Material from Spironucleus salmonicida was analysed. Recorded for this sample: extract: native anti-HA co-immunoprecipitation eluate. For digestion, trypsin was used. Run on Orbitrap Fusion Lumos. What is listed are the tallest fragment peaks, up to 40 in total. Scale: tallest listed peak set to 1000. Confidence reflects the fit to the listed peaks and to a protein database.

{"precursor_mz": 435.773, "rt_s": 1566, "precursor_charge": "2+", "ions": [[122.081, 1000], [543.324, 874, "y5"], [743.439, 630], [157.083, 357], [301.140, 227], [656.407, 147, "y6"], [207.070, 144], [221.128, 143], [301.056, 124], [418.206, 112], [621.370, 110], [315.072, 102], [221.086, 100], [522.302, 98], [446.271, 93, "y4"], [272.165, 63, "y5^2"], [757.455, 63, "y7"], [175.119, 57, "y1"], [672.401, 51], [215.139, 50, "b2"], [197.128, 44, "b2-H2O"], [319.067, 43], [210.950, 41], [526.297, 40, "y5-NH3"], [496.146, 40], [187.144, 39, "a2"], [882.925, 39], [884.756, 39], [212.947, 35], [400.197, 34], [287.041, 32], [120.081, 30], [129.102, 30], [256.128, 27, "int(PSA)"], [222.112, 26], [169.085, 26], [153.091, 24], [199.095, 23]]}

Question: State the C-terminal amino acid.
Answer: R = arginine.

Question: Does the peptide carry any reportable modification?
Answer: The answer is no.

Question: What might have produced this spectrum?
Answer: LTIPSALR
Confidence: very strong, 99%

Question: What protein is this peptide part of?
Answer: Ribosomal protein L13 (SS50377_12568, V6LS08), residues 114 to 121; number of other genes with the same peptide: 1.